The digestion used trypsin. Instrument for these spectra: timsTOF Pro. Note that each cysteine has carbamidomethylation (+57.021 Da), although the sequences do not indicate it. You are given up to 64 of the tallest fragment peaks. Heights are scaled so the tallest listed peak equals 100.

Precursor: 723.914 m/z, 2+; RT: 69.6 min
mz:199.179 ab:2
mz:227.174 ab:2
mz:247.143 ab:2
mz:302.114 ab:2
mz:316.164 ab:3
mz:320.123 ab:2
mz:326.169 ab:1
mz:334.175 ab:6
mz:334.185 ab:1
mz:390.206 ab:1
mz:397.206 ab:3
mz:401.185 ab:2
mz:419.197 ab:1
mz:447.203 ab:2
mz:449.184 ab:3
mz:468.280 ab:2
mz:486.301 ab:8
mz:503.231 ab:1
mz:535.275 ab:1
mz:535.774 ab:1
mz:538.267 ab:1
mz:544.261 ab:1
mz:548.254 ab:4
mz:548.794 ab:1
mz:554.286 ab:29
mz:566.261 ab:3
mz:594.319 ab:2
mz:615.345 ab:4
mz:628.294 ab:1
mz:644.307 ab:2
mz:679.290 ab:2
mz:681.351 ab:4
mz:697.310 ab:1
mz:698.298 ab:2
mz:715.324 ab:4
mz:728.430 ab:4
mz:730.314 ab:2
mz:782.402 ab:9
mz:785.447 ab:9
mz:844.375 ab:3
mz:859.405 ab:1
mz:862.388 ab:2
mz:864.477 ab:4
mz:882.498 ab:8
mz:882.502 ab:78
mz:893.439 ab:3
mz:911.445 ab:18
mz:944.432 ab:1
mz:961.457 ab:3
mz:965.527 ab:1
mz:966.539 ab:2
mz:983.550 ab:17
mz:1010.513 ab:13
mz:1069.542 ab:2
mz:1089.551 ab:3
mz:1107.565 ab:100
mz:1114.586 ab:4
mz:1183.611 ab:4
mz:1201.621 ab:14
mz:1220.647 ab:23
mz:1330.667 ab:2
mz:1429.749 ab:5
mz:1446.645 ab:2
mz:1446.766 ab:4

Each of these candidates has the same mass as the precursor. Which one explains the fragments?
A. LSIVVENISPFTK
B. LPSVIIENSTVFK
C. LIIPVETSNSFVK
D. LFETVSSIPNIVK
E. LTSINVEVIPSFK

LIIPVETSNSFVK, option C.

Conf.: 0.99
Peak assignments: 199.179 a2, 227.174 b2, 326.169 internal-PVE, 554.286 y10++, 594.319 y5, 628.294 internal-PVETSN, 681.351 y6, 782.402 y7, 893.439 y8-H2O, 911.445 y8, 1010.513 y9, 1089.551 y10-H2O, 1107.565 y10, 1220.647 y11
Probable second peptide in the scan: VFSMTPGLEPLTR [z=2] - 247.143 b2, 334.175 b3, 486.301 y4, 566.261 b5, 615.345 y5, 728.430 y6, 785.447 y7, 882.502 y8, 983.550 y9, 1114.586 y10, 1201.621 y11